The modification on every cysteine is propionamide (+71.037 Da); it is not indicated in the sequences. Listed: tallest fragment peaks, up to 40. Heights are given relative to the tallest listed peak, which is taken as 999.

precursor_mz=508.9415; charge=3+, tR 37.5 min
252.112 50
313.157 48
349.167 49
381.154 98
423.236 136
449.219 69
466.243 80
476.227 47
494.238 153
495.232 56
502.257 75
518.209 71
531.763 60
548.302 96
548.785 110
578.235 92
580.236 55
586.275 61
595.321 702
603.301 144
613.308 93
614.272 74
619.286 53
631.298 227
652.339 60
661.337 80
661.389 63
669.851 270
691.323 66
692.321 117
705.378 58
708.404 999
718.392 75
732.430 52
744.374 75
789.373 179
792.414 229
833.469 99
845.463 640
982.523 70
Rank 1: SVLENHHISSVFR - 99%
Formula: C67H105N21O20
Monoisotopic mass: 1523.7845 Da
Species: Homo sapiens
Stretches of unproven order: S1-V2, S9-R13
Annotated peaks: {"381.15": "int. ENH", "423.24": "y7++", "494.24": "int. LENH", "518.21": "int. ENHH", "548.79": "y9++", "595.32": "y5", "613.31": "y10++", "661.34": "y11-NH3++", "669.85": "y11++", "708.40": "y6", "845.46": "y7", "982.52": "y8"}

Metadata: Organism: Homo sapiens. The sample: material: cerebral cortex; clinical group: chronic traumatic encephalopathy; extract: sarkosyl-insoluble fraction. Proteins were cut into peptides with trypsin. Instrument: timsTOF Pro.